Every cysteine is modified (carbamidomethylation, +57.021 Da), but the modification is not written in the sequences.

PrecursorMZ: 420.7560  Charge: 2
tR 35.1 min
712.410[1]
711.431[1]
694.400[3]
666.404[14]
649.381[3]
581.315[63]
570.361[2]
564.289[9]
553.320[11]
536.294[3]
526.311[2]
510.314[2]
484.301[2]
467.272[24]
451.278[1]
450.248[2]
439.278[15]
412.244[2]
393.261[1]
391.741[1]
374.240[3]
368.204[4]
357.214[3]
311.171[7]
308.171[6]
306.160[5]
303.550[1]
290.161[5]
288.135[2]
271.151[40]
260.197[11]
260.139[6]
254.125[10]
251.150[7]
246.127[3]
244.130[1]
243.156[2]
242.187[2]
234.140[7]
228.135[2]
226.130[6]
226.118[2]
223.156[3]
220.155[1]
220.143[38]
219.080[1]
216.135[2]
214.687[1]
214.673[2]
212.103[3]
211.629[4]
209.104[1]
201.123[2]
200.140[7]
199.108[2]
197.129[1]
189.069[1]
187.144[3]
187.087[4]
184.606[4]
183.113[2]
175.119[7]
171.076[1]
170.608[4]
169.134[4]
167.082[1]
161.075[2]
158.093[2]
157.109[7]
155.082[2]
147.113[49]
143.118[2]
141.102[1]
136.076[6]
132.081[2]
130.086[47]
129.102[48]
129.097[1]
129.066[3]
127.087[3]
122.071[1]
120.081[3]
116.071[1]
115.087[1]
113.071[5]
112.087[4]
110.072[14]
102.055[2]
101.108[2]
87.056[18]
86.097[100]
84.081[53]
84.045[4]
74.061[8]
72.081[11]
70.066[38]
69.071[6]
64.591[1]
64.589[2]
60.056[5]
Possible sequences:
1. RNPVNIK, 99%
Modified residues: none | Precursor error: -0.3 ppm | Explained intensity: 73% | Observed mass: 839.497 Da | Order not shown by the fragments: R1-N2
Peak assignments: 86.10: immonium L/I, 581.32: b(5)+, 84.08: immonium K-NH3, 147.11: y(1)+, 129.10: y(1)-H2O+, 130.09: y(1)-NH3+, 271.15: b(2)+, 70.07: immonium P, 467.27: b(4)+, 87.06: immonium N, 439.28: a(4)+, 666.40: a(6)+, 553.32: a(5)+, 72.08: immonium V, 260.20: y(2)+, 254.13: b(2)-NH3+, 564.29: b(5)-NH3+, 234.14: b(4)++, 200.14: int NI-CO, 311.17: int NPV, 368.20: b(3)+, 112.09: immonium R-NH3, 169.13: int PV-CO, 374.24: y(3)+, 694.40: b(6)+, 212.10: int NP, 357.21: y(3)-NH3+, 570.36: y(5)+, 101.11: immonium K, 412.24: parent-NH3++, 450.25: b(4)-NH3+, 243.16: a(2)+, 228.14: int NI, 242.19: y(2)-H2O+, 197.13: int PV

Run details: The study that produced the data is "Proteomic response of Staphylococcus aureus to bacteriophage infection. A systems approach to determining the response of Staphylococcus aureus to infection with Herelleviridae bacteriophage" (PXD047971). Species: Staphylococcus aureus. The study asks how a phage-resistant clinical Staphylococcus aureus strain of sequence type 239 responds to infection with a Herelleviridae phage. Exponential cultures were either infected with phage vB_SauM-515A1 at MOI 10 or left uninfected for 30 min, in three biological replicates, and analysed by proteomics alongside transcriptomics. Experimental condition: strain: SA191REV (sequence type 239); material: cells; medium: LB. Digestion: trypsin. Note that the instrument was Q Exactive HF.